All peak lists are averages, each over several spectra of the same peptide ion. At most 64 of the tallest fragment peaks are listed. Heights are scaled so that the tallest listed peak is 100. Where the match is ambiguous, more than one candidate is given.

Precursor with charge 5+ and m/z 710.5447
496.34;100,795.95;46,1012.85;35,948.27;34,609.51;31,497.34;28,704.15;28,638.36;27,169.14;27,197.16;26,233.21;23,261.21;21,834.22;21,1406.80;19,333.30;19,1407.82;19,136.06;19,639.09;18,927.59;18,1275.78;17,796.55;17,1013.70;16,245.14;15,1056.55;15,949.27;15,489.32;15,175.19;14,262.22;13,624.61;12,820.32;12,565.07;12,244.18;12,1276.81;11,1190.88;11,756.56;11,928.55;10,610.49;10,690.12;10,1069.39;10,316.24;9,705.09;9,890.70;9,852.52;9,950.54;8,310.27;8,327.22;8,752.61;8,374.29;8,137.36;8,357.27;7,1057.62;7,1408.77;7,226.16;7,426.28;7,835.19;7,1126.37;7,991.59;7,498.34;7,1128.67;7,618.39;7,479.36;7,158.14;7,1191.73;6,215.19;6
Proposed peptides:
* LFILDHHDHFMPYLDEINELEGNFIYASR [almost certain]
Chemical formula: C164H234N40O47S; Monoisotopic mass: 3547.6871 Da; Backbone bonds with an ion: 22 of 28
Peak assignments: 136.06: imm(Y), 175.19: y1, 233.21: a2, 245.14: y2-NH3, 261.21: b2, 262.22: y2, 316.24: y3-NH3, 333.30: y3, 357.27: b3-NH3, 374.29: b3, 479.36: y4-NH3, 496.34: y4, 497.34: y4 iso1, 565.07: b9++, 609.51: y5, 610.49: y5 iso1, 638.36: b10++, 704.15: b11++, 752.61: b12++, 756.56: y6, 834.22: b13++, 852.52: y7-H2O, 890.70: b14++, 927.59: y8, 928.55: y8 iso1, 948.27: b15++, 991.59: b8, 1012.85: b16++, 1056.55: y9, 1057.62: y9 iso1, 1069.39: b17++, 1126.37: b18++, 1128.67: b9, 1190.88: b19++, 1275.78: b10, 1276.81: b10 iso1, 1406.80: b11, 1407.82: b11 iso1

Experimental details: Sample species: Zea mays. Method used for fragmentation: HCD. Fragment tolerance: 0.5 m/z.